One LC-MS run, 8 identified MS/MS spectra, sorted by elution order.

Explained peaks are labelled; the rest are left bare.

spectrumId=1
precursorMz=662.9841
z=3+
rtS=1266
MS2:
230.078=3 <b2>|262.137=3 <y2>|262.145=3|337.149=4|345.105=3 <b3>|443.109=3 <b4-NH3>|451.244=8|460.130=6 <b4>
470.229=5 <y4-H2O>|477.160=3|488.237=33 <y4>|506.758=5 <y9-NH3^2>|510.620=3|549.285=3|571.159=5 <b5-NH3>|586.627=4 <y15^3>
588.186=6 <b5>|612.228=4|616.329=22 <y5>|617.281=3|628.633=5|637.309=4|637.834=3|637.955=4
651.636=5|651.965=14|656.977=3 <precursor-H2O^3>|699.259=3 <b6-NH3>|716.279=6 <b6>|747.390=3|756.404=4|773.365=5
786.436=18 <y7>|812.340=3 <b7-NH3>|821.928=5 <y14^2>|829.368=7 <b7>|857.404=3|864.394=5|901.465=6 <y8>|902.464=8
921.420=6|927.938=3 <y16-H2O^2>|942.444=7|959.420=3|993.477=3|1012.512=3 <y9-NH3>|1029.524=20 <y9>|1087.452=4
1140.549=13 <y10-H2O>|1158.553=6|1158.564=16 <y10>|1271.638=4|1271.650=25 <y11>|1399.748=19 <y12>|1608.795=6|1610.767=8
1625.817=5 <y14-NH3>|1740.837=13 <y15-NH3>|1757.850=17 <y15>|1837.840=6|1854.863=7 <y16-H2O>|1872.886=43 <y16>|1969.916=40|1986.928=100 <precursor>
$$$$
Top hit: NDDDQKIEQDGIKPEDK
Estimated confidence: 0.99
Other contenders: none close
Bonds covered: 13 of 16
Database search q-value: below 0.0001
Source protein: Neuromodulin (GAP43, P17677)

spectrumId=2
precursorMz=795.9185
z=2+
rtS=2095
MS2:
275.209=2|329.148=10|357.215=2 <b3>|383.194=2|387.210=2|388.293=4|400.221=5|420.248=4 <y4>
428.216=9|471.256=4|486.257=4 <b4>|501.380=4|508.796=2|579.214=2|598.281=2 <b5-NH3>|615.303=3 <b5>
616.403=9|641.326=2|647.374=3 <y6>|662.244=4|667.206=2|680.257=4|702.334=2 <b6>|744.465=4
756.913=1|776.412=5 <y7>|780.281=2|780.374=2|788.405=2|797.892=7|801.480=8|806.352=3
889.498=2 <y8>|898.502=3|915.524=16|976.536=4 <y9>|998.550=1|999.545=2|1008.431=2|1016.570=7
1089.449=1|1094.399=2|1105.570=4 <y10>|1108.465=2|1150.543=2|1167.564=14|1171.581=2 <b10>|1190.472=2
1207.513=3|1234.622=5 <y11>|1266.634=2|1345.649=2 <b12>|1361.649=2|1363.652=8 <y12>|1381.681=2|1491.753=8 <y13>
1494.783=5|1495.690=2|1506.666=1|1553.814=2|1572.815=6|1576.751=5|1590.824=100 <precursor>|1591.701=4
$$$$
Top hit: VKEEESLENISSVK
Estimated confidence: 0.99
Other contenders: none close
Bonds covered: 10 of 13
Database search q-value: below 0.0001
Source protein: Rab3 GTPase-activating protein catalytic subunit (RAB3GAP1, Q15042)

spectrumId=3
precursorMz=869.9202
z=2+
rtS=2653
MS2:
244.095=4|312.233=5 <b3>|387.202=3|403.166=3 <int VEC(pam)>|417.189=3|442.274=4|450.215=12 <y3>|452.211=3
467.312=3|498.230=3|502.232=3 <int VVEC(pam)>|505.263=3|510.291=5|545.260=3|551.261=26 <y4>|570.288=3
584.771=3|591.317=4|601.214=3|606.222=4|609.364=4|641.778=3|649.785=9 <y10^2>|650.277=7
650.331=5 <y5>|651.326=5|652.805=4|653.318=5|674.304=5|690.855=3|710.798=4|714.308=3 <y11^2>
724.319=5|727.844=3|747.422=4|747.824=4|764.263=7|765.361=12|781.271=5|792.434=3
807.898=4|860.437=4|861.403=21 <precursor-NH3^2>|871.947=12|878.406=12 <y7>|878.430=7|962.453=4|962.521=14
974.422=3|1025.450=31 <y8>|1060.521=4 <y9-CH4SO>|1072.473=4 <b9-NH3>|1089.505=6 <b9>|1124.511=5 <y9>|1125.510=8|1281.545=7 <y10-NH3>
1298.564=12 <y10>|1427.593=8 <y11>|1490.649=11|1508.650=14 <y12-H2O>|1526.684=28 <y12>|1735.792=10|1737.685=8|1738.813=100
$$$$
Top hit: LVVEC(pam)VM(ox)NNVTC(pam)TR
Estimated confidence: 0.99
Other contenders: none close
Bonds covered: 9 of 13
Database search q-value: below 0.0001
Source protein: Fatty acid-binding protein 5 (FABP5, Q01469)

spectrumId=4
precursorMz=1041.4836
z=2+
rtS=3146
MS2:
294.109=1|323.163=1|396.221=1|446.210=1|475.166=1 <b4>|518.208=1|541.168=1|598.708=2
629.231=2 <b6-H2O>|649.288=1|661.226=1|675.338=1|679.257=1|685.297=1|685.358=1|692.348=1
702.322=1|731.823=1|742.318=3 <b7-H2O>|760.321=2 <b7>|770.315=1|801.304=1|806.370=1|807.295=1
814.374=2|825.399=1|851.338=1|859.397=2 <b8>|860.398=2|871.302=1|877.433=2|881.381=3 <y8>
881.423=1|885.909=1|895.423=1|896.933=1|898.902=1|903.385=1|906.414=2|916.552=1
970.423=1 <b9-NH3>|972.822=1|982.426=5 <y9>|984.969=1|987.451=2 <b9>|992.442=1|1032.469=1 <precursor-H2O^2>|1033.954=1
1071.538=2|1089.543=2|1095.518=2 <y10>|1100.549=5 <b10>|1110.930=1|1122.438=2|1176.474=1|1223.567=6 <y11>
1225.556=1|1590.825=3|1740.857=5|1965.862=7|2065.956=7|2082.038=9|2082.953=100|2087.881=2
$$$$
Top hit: AC(pam)NDATLVQITSNM(ox)DSVGR
Estimated confidence: 0.90
Other contenders: none close
Bonds covered: 6 of 18
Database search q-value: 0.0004
Source protein: Guanine nucleotide-binding protein subunit beta-4 (GNB4, Q9HAV0)

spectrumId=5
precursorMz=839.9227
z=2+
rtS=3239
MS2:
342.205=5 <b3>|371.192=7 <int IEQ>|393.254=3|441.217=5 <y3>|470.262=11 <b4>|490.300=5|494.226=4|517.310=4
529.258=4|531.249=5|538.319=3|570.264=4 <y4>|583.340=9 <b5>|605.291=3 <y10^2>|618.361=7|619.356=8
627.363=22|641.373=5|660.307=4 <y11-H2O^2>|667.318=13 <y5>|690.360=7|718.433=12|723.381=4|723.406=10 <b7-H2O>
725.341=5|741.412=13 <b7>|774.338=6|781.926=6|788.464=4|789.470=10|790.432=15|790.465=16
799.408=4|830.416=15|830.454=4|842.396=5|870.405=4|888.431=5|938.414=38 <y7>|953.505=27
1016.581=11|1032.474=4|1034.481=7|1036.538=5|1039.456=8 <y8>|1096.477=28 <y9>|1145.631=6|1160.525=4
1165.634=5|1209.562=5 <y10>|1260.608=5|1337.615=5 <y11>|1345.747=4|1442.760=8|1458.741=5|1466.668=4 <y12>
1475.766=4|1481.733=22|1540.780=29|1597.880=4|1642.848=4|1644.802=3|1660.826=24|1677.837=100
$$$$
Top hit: VIEQLGTPC(pam)PEFM(ox)K
Estimated confidence: 0.99
Other contenders: none close
Bonds covered: 9 of 13
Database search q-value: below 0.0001

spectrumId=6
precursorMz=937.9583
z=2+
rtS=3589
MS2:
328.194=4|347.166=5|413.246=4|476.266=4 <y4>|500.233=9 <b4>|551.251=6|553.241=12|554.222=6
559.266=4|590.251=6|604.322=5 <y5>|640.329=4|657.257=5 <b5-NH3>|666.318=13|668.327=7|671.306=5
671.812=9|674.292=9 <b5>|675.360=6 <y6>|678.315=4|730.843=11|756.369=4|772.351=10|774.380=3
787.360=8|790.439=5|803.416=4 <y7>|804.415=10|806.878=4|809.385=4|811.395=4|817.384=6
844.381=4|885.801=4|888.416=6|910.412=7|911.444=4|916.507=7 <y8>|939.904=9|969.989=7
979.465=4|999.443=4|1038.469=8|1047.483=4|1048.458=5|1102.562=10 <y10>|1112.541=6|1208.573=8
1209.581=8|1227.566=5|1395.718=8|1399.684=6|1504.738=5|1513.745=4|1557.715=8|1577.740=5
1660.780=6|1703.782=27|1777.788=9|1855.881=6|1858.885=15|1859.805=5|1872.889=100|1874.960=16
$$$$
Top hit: LEEQC(pam)VDALQAQGFPR
Estimated confidence: 0.90
Other contenders: none close
Bonds covered: 8 of 15
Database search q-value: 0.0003
Source protein: 5-oxoprolinase (OPLAH, O14841)

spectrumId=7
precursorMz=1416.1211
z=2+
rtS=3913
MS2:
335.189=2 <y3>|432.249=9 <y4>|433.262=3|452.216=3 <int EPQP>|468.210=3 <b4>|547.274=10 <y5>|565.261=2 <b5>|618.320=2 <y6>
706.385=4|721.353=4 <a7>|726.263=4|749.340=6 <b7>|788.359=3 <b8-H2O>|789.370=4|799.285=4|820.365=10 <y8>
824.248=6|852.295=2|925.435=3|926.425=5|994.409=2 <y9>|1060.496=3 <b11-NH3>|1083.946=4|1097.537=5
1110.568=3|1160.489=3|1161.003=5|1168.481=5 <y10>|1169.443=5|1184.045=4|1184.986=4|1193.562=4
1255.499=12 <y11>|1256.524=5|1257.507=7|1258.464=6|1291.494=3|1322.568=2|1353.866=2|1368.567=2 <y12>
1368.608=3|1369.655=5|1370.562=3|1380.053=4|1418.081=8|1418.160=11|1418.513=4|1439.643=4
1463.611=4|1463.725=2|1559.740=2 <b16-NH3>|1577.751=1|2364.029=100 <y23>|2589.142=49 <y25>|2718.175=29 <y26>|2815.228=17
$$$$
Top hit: (ac)-AEPQPPSGGLTDEAALSC(pam)C(pam)SDADPSTK
Estimated confidence: 0.99
Other contenders: none close
Bonds covered: 14 of 26
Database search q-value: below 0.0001
Source protein: Lactoylglutathione lyase (GLO1, Q04760)

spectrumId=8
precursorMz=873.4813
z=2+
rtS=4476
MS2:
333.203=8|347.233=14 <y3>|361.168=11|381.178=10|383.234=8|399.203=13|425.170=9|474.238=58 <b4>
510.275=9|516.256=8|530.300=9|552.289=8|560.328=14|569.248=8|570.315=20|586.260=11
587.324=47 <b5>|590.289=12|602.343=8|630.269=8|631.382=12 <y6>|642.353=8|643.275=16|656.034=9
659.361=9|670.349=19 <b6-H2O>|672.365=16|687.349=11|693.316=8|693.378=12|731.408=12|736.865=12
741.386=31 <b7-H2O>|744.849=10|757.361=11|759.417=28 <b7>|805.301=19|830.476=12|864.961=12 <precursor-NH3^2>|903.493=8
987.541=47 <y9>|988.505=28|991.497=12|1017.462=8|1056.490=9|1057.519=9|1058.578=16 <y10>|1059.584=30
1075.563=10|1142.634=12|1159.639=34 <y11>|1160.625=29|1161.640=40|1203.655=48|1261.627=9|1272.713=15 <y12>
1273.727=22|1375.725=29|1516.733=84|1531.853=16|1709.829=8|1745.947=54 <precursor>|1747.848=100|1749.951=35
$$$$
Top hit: LTMQITALNENLGTVK
Estimated confidence: 0.90
Other contenders: none close
Bonds covered: 6 of 15
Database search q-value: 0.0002
Source protein: Early endosome antigen 1 (EEA1, Q15075)

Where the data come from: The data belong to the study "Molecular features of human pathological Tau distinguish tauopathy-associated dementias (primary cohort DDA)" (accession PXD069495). Derived from Homo sapiens. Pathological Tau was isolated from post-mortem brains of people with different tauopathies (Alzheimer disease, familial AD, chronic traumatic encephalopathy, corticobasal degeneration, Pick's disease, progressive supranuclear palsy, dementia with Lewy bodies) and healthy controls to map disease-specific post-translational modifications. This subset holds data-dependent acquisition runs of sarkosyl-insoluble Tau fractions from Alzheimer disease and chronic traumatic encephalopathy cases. Experimental condition: material: cerebral cortex; clinical group: Alzheimer disease; extract: sarkosyl-insoluble fraction. Proteins were digested with trypsin. Data were collected on timsTOF Pro.